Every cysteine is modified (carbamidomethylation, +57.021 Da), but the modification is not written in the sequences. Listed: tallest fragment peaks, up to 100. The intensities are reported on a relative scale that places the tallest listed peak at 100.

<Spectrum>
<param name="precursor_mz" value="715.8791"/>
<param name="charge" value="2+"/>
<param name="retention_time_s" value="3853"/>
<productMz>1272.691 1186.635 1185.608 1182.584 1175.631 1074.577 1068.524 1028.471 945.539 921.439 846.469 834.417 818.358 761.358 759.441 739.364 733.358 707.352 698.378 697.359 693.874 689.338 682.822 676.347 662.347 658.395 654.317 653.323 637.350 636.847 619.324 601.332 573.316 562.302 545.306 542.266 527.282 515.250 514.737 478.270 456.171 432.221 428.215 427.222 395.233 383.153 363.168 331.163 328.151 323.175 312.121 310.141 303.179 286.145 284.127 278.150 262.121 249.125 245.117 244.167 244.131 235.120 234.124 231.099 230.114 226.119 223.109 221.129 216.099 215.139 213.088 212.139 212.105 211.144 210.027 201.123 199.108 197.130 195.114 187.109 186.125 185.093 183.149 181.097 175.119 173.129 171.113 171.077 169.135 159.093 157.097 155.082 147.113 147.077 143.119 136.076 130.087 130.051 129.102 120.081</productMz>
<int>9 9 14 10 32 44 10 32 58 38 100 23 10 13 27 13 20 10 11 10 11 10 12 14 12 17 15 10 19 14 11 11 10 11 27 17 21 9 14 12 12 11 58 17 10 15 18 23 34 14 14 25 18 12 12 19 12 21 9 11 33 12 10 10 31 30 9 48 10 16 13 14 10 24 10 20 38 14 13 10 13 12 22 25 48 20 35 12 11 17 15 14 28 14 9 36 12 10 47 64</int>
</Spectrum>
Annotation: 175.119 = y_1, 303.179 = y_2, 310.141 = internal PTE-H2O, 328.151 = internal PTE, 427.222 = internal PTEV, 432.221 = y_3, 545.306 = y_4, 636.847 = y_11++, 637.350 = y_11++ 13C, 654.317 = b_7-H2O, 658.395 = y_5, 759.441 = y_6, 846.469 = y_7, 945.539 = y_8, 1074.577 = y_9, 1175.631 = y_10, 1272.691 = y_11
Peptide: ASPTEVSTILEQR
Confidence: very high, 99%
PTMs: none
Elemental formula: C60H103N17O23
Precursor error: +1.7 ppm
Bonds covered: 11 of 12
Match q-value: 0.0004

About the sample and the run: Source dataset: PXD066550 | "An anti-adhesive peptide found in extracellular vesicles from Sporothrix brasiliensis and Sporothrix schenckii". The sample was obtained from Sporothrix sp. Digestion: trypsin. Instrument used: Orbitrap Exploris 480. Fragmentation used: HCD.